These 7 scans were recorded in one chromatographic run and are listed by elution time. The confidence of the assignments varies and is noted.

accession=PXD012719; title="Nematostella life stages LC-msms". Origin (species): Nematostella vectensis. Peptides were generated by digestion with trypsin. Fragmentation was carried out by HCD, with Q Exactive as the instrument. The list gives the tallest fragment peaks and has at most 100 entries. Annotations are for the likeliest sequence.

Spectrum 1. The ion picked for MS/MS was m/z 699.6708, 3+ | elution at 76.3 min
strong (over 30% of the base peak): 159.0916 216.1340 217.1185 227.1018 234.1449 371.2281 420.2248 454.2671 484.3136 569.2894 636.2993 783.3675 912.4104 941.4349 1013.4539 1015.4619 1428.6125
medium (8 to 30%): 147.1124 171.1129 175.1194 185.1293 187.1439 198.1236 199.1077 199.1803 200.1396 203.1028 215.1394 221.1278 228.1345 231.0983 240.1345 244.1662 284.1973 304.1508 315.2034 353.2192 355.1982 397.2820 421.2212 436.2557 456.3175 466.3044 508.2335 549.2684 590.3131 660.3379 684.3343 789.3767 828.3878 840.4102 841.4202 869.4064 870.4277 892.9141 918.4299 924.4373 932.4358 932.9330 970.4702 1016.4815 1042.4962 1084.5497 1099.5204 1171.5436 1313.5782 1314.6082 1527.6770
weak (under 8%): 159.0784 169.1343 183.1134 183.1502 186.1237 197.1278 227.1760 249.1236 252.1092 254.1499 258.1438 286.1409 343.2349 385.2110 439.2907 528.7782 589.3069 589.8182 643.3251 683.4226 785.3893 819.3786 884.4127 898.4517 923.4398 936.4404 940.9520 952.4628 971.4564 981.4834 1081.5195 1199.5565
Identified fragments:
175.1194  y1 +R
660.3379  y5
789.3767  y6 +E
918.4299  y7 +E
1015.4619  y8 +P
508.2335  y8^2
924.4373  y15^2
249.1236  b2 +TF
1081.5195  b9
783.3675  b13^2
221.1278  a2
Sequences that fit:
1) TFNIKNDFTPEEEEQVR as its M+1 isotope (60%)
2) something unlisted (40%)

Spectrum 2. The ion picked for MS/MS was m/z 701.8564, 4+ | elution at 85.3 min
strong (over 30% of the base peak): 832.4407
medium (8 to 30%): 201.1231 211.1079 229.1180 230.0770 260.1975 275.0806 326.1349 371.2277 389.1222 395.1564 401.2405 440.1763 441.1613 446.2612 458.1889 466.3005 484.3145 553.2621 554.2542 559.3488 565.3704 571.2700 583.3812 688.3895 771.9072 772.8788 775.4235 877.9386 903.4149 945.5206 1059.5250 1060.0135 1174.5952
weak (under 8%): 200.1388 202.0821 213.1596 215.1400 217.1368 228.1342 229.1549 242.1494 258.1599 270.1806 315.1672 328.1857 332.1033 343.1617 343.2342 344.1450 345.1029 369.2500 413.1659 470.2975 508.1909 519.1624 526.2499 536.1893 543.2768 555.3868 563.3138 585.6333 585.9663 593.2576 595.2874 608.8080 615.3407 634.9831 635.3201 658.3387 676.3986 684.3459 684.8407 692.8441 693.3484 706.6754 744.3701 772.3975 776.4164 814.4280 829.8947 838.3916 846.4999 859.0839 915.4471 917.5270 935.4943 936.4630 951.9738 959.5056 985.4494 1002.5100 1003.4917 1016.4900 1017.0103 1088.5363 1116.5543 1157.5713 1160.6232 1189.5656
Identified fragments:
771.9072  y13^2
877.9386  y15^2 +PD
585.6333  y15^3
1059.5250  y18^2 +SEF
706.6754  y18^3
744.3701  y19^3 +I
228.1342  b2 +IN
343.1617  b3 +D
458.1889  b4 +D
571.2700  b5 +L
684.3459  b6 +I
945.5206  y8-H2O
211.1079  b2-NH3
326.1349  b3-NH3
440.1763  b4-H2O
441.1613  b4-NH3
553.2621  b5-H2O
554.2542  b5-NH3
200.1388  a2
315.1672  a3
543.2768  a5
344.1450  internal DDL
345.1029  internal NDD
585.9663  y15^3 iso1
Sequences that fit:
1) INDDLISEFPDKFGSC(+57.02)VPHTTRPR as its M+3 isotope (70%)
2) something unlisted (30%)

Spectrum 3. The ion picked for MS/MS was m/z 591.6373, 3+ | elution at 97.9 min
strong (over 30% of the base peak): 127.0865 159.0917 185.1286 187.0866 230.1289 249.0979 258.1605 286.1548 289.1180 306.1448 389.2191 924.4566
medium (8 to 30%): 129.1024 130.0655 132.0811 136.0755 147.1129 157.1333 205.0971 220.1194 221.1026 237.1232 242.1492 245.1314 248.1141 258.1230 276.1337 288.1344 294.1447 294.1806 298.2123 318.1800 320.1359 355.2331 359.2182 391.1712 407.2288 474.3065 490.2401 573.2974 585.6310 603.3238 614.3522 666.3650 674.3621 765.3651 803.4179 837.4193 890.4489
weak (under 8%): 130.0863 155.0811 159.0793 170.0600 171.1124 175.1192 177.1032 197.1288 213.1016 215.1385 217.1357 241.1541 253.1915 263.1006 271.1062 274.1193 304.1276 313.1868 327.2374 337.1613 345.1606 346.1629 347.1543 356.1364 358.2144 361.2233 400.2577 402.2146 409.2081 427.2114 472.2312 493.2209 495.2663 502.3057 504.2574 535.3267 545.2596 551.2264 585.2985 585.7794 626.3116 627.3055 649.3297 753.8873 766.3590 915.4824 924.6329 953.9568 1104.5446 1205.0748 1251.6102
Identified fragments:
147.1129  y1 +K
294.1806  y2 +F
535.3267  y4 +LQ
666.3650  y5 +M
803.4179  y6 +H
402.2146  y6^2
890.4489  y7 +S
495.2663  y8^2 +V
1104.5446  y9 +D
1251.6102  y10 +F
626.3116  y10^2
753.8873  y13^2 +AAI
337.1613  b3 +QHA
129.1024  y1-H2O
130.0863  y1-NH3
649.3297  y5-NH3
248.1141  b2-H2O
249.0979  b2-NH3
320.1359  b3-NH3
391.1712  b4-NH3
504.2574  b5-NH3
765.3651  b7-H2O
766.3590  b7-NH3
545.2596  b10-NH3^2
585.2985  precursor-H2O^3
585.6310  precursor-NH3^3
Sequences that fit:
1) QHAAIFDVSHMLQFK as its M+1 isotope (99%)

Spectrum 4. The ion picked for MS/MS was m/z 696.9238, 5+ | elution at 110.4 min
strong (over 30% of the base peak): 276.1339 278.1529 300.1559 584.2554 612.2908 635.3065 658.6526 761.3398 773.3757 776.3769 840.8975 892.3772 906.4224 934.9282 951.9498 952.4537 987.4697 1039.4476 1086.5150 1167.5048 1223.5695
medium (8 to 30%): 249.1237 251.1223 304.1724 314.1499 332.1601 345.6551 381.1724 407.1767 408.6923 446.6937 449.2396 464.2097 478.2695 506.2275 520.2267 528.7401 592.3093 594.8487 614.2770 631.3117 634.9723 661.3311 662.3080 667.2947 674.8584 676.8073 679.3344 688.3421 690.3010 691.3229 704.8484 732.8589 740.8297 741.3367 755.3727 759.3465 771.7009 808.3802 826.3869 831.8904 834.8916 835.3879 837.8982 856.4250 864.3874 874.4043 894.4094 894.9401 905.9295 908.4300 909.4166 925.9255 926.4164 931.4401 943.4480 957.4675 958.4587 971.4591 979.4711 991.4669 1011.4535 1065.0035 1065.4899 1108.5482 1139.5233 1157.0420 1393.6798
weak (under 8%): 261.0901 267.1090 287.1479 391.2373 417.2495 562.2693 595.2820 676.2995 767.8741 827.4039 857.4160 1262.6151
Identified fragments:
278.1529  y2 +MK
391.2373  y3 +I
478.2695  y4 +S
592.3093  y5 +N
755.3727  y6 +Y
856.4250  y7 +T
957.4675  y8 +T
1086.5150  y9 +E
1223.5695  y10 +H
612.2908  y10^2
1393.6798  y12 +GI
732.8589  y13^2 +A
776.3769  y14^2 +S
840.8975  y15^2 +E
906.4224  y16^2 +M
934.9282  y17^2 +G
991.4669  y18^2 +L
1065.0035  y19^2 +F
1157.0420  y21^2 +PS
771.7009  y21^3
304.1724  b2 +FR
464.2097  b3 +C(+57.02)
690.3010  b5 +PE
345.6551  b5^2
761.3398  b6 +A
381.1724  b6^2
892.3772  b7 +M
446.6937  b7^2
1039.4476  b8 +F
520.2267  b8^2
1167.5048  b9 +Q
584.2554  b9^2
676.2995  b11^2 +PS
834.8916  b14^2 +FLG
688.3421  y12-H2O^2
831.8904  y15-H2O^2
925.9255  y17-H2O^2
926.4164  y17-NH3^2
287.1479  b2-NH3
667.2947  b11-H2O^2
740.8297  b12-H2O^2
662.3080  a5
864.3874  a7
1011.4535  a8
261.0901  internal ME
267.1090  internal HE
276.1339  internal FQ
314.1499  internal PSF-H2O
332.1601  internal PSF
407.1767  internal MFQ
676.8073  b11^2 iso1
741.3367  b12-H2O^2 iso1
835.3879  b14^2 iso1
Sequences that fit:
1) FRC(+57.02)PEAMFQPSFLGMESAGIHETTYNSIMK as its M+1 isotope (99%)

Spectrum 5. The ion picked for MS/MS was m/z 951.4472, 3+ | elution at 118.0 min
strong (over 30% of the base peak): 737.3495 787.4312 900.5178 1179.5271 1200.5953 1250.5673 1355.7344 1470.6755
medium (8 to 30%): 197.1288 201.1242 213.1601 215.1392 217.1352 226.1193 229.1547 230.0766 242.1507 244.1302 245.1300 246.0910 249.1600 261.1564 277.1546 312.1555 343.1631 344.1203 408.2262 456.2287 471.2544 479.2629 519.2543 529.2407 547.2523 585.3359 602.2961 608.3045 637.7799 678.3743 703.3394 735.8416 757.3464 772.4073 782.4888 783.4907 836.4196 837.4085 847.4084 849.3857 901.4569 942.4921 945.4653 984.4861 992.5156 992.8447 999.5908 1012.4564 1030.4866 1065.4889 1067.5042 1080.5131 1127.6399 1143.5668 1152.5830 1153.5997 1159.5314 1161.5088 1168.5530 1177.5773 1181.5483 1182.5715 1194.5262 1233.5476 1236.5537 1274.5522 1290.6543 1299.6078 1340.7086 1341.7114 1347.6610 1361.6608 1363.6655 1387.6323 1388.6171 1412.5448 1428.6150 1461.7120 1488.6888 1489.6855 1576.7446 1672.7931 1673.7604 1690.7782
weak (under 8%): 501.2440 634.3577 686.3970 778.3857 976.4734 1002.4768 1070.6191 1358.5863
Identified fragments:
261.1564  y2 +NK
408.2262  y3 +F
479.2629  y4 +A
608.3045  y5 +E
737.3495  y6 +E
836.4196  y7 +V
1065.4889  y9 +DN
1179.5271  y10 +N
1250.5673  y11 +A
1363.6655  y12 +I
277.1546  b2 +LY
849.3857  b7
1012.4564  b8 +Y
1159.5314  b9 +F
1274.5522  b10 +D
637.7799  b10^2
1387.6323  b11 +L
1488.6888  b12 +T
1672.7931  b14 +IA
244.1302  y2-NH3
1161.5088  y10-H2O
1233.5476  y11-NH3
1470.6755  b12-H2O
735.8416  b12-H2O^2
249.1600  a2
343.1631  internal NVE
344.1203  internal NDN
1489.6855  b12 iso1
Sequences that fit:
1) LYNSYAHYFDLTIANDNVEEAFNK as its M+1 isotope (99%)

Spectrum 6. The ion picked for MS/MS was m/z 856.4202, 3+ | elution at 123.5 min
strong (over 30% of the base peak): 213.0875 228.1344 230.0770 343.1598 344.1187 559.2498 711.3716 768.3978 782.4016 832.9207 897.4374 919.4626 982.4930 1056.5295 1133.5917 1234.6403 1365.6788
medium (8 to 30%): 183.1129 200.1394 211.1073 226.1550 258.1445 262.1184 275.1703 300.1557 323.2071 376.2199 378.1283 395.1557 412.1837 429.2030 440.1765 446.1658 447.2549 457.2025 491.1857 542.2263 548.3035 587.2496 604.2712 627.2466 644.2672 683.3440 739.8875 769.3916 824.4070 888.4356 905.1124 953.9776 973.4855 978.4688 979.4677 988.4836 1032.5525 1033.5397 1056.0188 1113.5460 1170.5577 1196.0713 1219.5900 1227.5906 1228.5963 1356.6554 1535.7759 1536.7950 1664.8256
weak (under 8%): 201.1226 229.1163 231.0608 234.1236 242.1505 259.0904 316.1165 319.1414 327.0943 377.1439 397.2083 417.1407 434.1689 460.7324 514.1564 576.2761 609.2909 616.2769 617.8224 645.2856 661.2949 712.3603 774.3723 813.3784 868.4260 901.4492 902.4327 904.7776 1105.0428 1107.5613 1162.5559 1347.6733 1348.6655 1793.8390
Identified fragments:
275.1703  y2 +QK
376.2199  y3 +T
447.2549  y4 +A
548.3035  y5 +T
711.3716  y6 +Y
782.4016  y7 +A
919.4626  y8 +H
1032.5525  y9 +I
1133.5917  y10 +T
1234.6403  y11 +T
617.8224  y11^2
1365.6788  y12 +M
683.3440  y12^2
739.8875  y13^2 +L
1535.7759  y14 +G
768.3978  y14^2
1664.8256  y15 +E
832.9207  y15^2
897.4374  y16^2 +E
953.9776  y17^2 +L
982.4930  y18^2 +G
1056.0188  y19^2 +F
1170.5577  y21^2 +DN
1227.5906  y22^2 +N
228.1344  b2 +IN
343.1598  b3 +D
457.2025  b4 +N
604.2712  b5 +F
661.2949  b6 +G
774.3723  b7 +L
258.1445  y2-NH3
901.4492  y8-H2O
902.4327  y8-NH3
1347.6733  y12-H2O
1348.6655  y12-NH3
824.4070  y15-NH3^2
888.4356  y16-H2O^2
973.4855  y18-H2O^2
211.1073  b2-NH3
440.1765  b4-NH3
587.2496  b5-NH3
644.2672  b6-NH3
200.1394  a2
576.2761  a5
230.0770  internal ND
234.1236  internal NF-CO
259.0904  internal EE
262.1184  internal NF
300.1557  internal GLE
319.1414  internal NFG
344.1187  internal NDN
377.1439  internal DNF
434.1689  internal DNFG
491.1857  internal NDNF
1056.5295  y19^2 iso1
Sequences that fit:
1) INDNFGLEEGLMTTIHAYTATQK (99%)

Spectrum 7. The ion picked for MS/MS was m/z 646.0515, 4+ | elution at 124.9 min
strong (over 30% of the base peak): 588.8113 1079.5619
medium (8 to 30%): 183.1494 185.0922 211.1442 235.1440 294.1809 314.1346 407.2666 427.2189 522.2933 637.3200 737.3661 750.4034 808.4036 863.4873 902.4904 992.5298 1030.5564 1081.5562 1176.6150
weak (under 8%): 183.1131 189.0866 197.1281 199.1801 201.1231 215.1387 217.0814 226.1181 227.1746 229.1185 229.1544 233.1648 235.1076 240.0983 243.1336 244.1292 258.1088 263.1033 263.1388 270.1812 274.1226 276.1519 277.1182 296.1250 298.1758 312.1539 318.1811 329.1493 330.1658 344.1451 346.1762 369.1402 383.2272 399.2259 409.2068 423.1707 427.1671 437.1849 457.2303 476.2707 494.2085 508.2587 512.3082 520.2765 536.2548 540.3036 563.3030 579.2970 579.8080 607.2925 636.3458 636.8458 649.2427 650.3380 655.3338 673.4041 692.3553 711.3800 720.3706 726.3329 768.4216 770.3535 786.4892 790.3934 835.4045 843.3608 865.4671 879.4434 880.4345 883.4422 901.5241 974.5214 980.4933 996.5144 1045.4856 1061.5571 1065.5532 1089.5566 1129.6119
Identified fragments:
276.1519  y2 +EK
476.2707  y4 +SL
563.3030  y5 +S
650.3380  y6 +S
737.3661  y7 +S
808.4036  y8 +A
879.4434  y9 +A
980.4933  y10 +T
1081.5562  y11 +T
274.1226  b2 +LC(+57.02)
437.1849  b3 +Y
536.2548  b4 +V
607.2925  b5 +A
720.3706  b6 +L
835.4045  b7 +D
790.3934  y8-H2O
726.3329  y14-H2O^2
508.2587  a4
579.2970  a5
Sequences that fit:
1) LC(+57.02)YVALDFEQEMTTAASSSSLEK as its M+1 isotope (98%)